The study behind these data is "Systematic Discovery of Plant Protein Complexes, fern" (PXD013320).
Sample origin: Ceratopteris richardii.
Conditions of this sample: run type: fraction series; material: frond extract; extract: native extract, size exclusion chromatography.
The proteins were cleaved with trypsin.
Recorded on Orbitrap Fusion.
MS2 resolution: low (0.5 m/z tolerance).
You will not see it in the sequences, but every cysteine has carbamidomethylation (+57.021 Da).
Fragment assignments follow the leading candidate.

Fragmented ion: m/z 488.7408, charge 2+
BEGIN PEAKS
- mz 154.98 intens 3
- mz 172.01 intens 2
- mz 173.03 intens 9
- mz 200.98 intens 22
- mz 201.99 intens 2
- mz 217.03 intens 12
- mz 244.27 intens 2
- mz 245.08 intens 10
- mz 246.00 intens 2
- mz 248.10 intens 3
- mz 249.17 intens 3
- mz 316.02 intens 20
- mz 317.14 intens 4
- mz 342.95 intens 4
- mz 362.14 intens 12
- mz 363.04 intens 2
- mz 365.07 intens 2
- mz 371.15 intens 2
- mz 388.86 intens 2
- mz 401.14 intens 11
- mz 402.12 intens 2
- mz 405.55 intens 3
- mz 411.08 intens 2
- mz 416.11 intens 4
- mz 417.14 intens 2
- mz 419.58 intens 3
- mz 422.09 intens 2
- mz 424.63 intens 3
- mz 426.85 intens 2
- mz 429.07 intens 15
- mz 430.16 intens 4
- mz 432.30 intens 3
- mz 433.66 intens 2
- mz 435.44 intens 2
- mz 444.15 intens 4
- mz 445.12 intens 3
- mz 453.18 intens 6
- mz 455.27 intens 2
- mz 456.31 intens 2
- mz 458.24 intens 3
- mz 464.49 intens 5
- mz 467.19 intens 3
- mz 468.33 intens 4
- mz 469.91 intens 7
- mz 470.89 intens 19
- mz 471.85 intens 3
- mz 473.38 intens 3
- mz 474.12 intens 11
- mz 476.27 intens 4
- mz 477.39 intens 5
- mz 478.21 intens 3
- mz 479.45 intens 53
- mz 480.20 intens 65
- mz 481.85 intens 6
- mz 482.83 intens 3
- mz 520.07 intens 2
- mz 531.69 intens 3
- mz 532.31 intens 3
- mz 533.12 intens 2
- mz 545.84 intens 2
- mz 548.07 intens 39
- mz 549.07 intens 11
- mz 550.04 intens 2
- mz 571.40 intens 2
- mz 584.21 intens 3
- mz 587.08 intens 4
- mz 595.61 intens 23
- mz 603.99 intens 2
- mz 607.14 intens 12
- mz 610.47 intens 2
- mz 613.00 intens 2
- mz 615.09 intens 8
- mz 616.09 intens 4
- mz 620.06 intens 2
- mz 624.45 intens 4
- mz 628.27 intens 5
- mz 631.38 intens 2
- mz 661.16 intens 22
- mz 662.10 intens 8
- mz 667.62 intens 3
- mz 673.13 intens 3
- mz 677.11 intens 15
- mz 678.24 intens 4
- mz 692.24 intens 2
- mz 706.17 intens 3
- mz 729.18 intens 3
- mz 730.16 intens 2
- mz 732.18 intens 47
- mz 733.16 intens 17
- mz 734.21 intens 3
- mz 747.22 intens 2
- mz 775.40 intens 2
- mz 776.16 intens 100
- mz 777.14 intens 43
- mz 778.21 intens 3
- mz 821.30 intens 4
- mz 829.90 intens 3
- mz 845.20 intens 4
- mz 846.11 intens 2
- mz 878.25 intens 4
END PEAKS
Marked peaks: 173.03 (a2); 200.98 (b2); 248.10 (y2); 316.02 (b3); 362.14 (y3); 363.04 (y3+i); 401.14 (a4); 411.08 (b4-H2O); 429.07 (b4); 430.16 (b4+i); 479.45 (precursor-H2O(2+)); 548.07 (y4); 549.07 (y4+i); 615.09 (b5); 616.09 (b5+i); 661.16 (y5); 662.10 (y5+i); 729.18 (b6); 776.16 (y6); 777.14 (y6+i)
ID: AEDLWNTK - secure, 99%
Mods: none | Precursor error: +0.9 ppm | Neutral mass: 975.467 Da